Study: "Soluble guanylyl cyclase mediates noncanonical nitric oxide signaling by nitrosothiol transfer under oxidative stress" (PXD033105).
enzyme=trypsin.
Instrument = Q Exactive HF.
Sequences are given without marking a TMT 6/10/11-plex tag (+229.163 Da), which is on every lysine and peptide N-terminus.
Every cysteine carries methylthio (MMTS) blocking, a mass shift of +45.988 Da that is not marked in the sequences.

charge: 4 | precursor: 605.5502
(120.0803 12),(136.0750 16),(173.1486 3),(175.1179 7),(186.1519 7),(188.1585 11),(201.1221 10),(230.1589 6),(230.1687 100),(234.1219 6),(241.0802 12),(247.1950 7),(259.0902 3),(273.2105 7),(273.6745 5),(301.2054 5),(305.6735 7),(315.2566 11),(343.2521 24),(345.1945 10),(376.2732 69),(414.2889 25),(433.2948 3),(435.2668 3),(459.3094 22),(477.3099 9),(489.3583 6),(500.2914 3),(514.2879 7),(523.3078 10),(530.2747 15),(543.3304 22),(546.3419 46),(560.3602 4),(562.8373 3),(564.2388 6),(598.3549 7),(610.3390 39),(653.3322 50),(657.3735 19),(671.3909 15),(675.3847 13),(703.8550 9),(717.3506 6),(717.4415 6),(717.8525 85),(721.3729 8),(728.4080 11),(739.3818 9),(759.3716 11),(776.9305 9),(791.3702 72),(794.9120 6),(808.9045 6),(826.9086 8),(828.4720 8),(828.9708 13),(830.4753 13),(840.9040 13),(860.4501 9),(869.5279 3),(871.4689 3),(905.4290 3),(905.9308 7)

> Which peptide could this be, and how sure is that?
#1 LAEQAERYDEM(ox)VESM(ox)K (prob. 99%)

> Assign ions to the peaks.
376.2732 (y1), 523.3078 (y2), 610.3390 (y3), 305.6735 (y3(2+)), 739.3818 (y4), 343.2521 (b1), 414.2889 (b2), 543.3304 (b3), 671.3909 (b4), 871.4689 (b6), 514.2879 (b7(2+)), 653.3322 (b9(2+)), 717.8525 (b10(2+)), 791.3702 (b11(2+)), 840.9040 (b12(2+)), 905.4290 (b13(2+)), 459.3094 (y2-CH4SO), 546.3419 (y3-CH4SO), 273.6745 (y3-CH4SO(2+)), 675.3847 (y4-CH4SO), 721.3729 (y4-H2O), 315.2566 (a1), 564.2388 (int ERYD), 136.0750 (immonium Y), 230.1687 (whole tag), 905.9308 (b13(2+) iso1)

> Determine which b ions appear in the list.
b1, b2, b3, b4, b6, b7, b9, b10, b11, b12 and b13.